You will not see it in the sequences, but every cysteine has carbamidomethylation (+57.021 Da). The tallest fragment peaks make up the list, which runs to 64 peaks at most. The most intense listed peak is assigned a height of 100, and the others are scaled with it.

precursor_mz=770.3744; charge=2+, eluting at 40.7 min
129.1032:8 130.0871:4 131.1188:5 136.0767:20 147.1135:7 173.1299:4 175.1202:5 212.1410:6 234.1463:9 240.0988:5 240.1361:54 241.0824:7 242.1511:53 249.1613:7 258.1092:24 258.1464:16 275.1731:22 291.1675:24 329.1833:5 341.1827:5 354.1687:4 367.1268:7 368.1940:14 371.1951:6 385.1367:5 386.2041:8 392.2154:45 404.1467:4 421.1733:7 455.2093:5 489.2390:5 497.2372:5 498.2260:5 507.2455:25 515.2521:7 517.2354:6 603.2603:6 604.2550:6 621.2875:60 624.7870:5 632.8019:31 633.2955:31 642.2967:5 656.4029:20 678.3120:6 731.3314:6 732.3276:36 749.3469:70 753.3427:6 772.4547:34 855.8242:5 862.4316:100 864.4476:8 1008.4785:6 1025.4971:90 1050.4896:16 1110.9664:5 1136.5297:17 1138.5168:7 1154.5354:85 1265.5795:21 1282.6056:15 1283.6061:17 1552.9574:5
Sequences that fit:
#1 GSLQEYLQNDTGSK (99%)
Mods: none
Precursor error: +8.4 ppm
Share of listed intensity explained: 82%
Backbone bonds with an ion: 11 of 13
Measured neutral mass: 1538.734 Da
Matched peaks: 862.4316: y8, 1025.4971: y9, 1154.5354: y10, 749.3469: y7, 621.2875: y6, 240.1361: b3-H2O, 242.1511: int(LQ), 392.2154: y4, 732.3276: y7-NH3, 632.8019: y11-H2O++, 633.2955: y11-NH3++, 507.2455: y5, 291.1675: y3, 258.1092: int(QE), 1265.5795: y11-NH3, 136.0767: immonium Y, 1283.6061: y11 M+1, 1136.5297: y10-H2O, 258.1464: b3, 1282.6056: y11, 368.1940: b4-H2O, 234.1463: y2, 129.1032: y1-H2O, 386.2041: b4, 515.2521: b5, 147.1135: y1, 421.1733: int(QEY), 604.2550: y6-NH3, 678.3120: b6, 1008.4785: y9-NH3, 731.3314: y7-H2O, 371.1951: int(LQE), 240.0988: int(QE-H2O), 497.2372: b5-H2O, 498.2260: b5-NH3, 329.1833: int(SLQ), 489.2390: y5-H2O, 130.0871: y1-NH3

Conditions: Sample source (organism): Homo sapiens. How were the ions fragmented? By HCD.